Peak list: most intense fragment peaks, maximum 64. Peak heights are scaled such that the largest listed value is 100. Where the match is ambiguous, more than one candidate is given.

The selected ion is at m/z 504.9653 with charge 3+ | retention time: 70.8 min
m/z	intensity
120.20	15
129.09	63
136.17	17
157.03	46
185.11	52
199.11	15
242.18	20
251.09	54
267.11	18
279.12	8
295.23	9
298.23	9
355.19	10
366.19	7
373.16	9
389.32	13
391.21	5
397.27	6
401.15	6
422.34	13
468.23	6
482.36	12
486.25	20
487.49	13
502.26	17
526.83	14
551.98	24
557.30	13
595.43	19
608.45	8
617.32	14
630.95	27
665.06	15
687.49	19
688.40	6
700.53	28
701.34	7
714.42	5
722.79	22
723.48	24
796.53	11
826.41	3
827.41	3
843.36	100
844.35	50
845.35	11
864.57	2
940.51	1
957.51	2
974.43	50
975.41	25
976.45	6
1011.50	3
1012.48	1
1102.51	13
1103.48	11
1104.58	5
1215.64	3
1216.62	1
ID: IALLKMPEDLLTR
Confidence in the match: 0.99
Molecular formula: C68H121N17O19S; Calculated monoisotopic mass: 1511.8745 Da; Share of listed intensity explained: 50%; Measured neutral mass: 1511.874 Da; Stretches of unproven order: P7-E8, L11-R13
Peaks accounted for:
389.32	y3
502.26	y4
617.32	y5
843.36	y7
422.34	y7++
974.43	y8
1102.51	y9
551.98	y9++
1215.64	y10
608.45	y10++
665.06	y11++
700.53	y12++
185.11	b2
298.23	b3
1011.50	b9
826.41	y7-NH3
157.03	a2 or y1-H2O
844.35	y7 13C
975.41	y8 13C
1012.48	b9 13C
1103.48	y9 13C
1216.62	y10 13C

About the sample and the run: Digestion: trypsin. Spectra were acquired by HCD fragmentation; the instrument was Orbitrap Fusion. Low-resolution MS/MS; allow 0.5 m/z on fragment masses.